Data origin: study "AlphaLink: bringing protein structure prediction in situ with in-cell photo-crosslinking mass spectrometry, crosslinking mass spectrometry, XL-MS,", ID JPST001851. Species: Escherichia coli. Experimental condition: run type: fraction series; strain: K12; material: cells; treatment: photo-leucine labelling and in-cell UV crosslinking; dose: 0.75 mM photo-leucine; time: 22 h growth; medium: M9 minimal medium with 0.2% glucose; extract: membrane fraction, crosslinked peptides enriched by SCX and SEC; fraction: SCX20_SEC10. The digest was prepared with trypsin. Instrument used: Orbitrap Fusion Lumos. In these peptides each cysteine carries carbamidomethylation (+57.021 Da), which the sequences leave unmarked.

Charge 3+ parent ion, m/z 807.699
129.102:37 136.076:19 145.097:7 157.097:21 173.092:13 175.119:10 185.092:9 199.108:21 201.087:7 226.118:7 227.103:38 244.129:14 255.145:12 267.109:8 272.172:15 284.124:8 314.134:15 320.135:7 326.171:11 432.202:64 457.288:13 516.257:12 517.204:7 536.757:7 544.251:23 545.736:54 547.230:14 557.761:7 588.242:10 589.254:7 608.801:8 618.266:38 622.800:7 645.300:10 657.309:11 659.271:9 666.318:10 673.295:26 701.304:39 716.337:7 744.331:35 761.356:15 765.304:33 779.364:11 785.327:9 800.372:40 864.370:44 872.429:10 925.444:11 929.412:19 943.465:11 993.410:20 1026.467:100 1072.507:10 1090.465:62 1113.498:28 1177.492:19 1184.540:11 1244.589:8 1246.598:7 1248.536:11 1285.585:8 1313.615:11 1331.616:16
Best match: GVSYHEAKAETASPEVM[+15.9949]ADCPR (0.99)
Modified residues: oxidation on M17
Elemental formula: C100H157N29O37S2
Theoretical neutral mass: 2420.0737 Da
Identified fragments: 129.102: a2, 136.076: imm. Y, 145.097: internal TA-CO, 157.097: b2, 173.092: internal TA, 175.119: y1, 185.092: internal SP, 199.108: internal PE-CO, 201.087: internal EA, 226.118: b3-H2O, 227.103: internal PE, 244.129: b3, 255.145: y2-NH3, 267.109: internal HE, 272.172: y2, 314.134: internal SPE, 326.171: internal PEV, 432.202: y3, 516.257: a5, 517.204: internal SYHE, 536.757: b10++, 544.251: b5, 545.736: y9++, 547.230: y4, 589.254: y10++, 618.266: y5, 622.800: b12++, 645.300: a6, 657.309: b13-H2O++, 659.271: internal PEVM[+15.9949]AD, 666.318: b13++, 673.295: b6, 701.304: y6-CH4SO, 716.337: a7, 744.331: b7, 765.304: y6, 779.364: b15++, 800.372: y7-CH4SO, 864.370: y7, 872.429: b8, 925.444: b9-H2O, 929.412: b18-NH3++, 943.465: b9, 993.410: y8, 1026.467: y9-CH4SO, 1072.507: b10, 1090.465: y9, 1113.498: y10-CH4SO, 1177.492: y10, 1184.540: y11-CH4SO, 1244.589: b12, 1248.536: y11, 1285.585: y12-CH4SO, 1313.615: b13-H2O, 1331.616: b13